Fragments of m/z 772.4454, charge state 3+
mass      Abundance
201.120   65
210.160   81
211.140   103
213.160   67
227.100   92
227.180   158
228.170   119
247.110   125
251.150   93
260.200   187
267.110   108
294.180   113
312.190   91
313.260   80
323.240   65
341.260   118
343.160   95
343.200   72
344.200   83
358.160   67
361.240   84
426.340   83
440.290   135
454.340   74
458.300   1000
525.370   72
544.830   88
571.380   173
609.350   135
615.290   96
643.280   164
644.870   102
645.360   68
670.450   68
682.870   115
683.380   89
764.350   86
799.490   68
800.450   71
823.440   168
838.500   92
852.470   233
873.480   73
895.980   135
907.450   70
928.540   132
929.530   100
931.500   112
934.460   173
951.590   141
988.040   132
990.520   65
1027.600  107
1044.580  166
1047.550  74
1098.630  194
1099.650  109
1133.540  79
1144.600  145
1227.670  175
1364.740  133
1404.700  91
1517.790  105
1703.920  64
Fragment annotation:
y2 +LK	260.200
y3 +T	361.240
y4 +P	458.300
y5 +L	571.380
y6 +V	670.450
y7 +E	799.490
y8 +E	928.540
y9 +V	1027.600
y10 +A	1098.630
y11 +E	1227.670
y12 +H	1364.740
y12^2+	682.870
y15 +PEL	1703.920
y15^2+	852.470
y16^2+ +S	895.980
y17^2+ +A	931.500
y18^2+ +L	988.040
y19^2+ +L	1044.580
b2 +KV	228.170
b3 +L	341.260
b4 +L	454.340
b5 +A	525.370
b8 +SPE	838.500
b9 +L	951.590
b10^2+ +H	544.830
b11^2+ +E	609.350
b12^2+ +A	644.870
b15^2+ +VEE	823.440
b17^2+ +VL	929.530
y4-H2O	440.290
b2-H2O	210.160
b2-NH3	211.140
b3-H2O	323.240
a3	313.260
a4	426.340
internal-VL	213.160
internal-LH	251.150
internal-HE	267.110
internal-LPT-H2O	294.180
internal-LPT	312.190
internal-VEE	358.160
Candidate: KVLLASPELHEAVEEVLPTLK
Confidence: high
Molecular formula: C106H179N25O32; Theoretical neutral mass: 2314.3148 Da; Precursor error: -0.2 ppm; Matched intensity: 71%; Cleavages seen: 17 of 20; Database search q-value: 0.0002; Protein: Long-chain fatty acid transport protein 2 (Slc27a2, P97524); Taxon: Rattus norvegicus; Measured neutral mass: 2314.314 Da; Stretches of unproven order: K1-V2, P7-E8, L20-K21

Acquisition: The specimen is from Rattus norvegicus. The study compares the hepatotoxicity of 3-n-butylphthalide and its major metabolites in primary human and rat hepatocytes, and maps covalent protein adducts formed by the reactive metabolite 3-OH-NBP. It also tests whether glutathione or N-acetylcysteine reduces these adducts. The single deposited run appears to be a control sample from rat hepatocytes. Primary rat hepatocyte proteins digested and analysed by LC-MS/MS on a Q Exactive HF-X to identify 3-OH-NBP-modified Cys, Lys and Ser sites. Proteins were subjected to digestion with trypsin. Note that the instrument was Q Exactive HF-X.